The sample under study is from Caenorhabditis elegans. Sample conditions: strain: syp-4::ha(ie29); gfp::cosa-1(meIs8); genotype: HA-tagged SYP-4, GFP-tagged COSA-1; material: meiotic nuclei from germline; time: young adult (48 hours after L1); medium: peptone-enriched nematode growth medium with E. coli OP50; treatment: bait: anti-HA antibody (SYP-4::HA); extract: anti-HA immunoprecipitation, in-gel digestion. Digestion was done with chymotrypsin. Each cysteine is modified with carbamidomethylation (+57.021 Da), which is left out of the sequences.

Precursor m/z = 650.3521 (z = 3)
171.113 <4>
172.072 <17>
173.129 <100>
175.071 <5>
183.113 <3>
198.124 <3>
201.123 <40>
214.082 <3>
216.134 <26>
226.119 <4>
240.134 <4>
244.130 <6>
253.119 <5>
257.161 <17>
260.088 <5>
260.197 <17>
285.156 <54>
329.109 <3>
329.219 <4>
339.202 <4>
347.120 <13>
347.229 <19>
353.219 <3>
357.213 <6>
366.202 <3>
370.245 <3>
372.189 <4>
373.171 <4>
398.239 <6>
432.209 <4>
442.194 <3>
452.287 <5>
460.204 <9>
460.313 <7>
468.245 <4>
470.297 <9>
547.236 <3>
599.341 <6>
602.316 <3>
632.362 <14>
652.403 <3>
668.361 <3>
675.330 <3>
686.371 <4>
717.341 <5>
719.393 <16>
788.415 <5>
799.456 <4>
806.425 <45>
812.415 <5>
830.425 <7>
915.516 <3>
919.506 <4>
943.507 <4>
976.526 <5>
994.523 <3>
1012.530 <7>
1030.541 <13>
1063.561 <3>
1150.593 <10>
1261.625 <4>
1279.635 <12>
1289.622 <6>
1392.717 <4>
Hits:
#1 TVIDKLESSGISSGDISKL - very high, 99%
Mods: none | Elemental formula: C83H145N21O32 | Calculated monoisotopic mass: 1948.0365 Da | Mass error: -1.0 ppm | Share of listed intensity explained: 66% | Cleavages seen: 13 of 18 | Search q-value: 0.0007 | Protein match: DNA repair protein RAD51 homolog (rad-51, Q95Q25) | Residues: 77-95 | Species: Caenorhabditis elegans | Order not fixed by the main ion series: T1-V2, I3-K5, G14-D15, K18-L19
Peak annotations: 171.113 -> int. GI, 173.129 -> a2, 175.071 -> int. SS, 183.113 -> b2-H2O, 198.124 -> int. SK-H2O, 201.123 -> b2, 216.134 -> int. SK, 244.130 -> int. DK, 260.088 -> int. SGD, 260.197 -> y2, 329.219 -> y3-H2O, 347.120 -> int. SSGD, 347.229 -> y3, 357.213 -> int. IDK, 373.171 -> int. SGDI, 460.313 -> y4, 470.297 -> int. IDKL, 632.362 -> y6, 652.403 -> b6-H2O, 719.393 -> y7, 788.415 -> y8-H2O, 799.456 -> b7, 806.425 -> y8, 919.506 -> y9, 976.526 -> y10, 1012.530 -> b10-H2O, 1030.541 -> b10, 1063.561 -> y11, 1150.593 -> y12, 1261.625 -> y13-H2O, 1279.635 -> y13, 1392.717 -> y14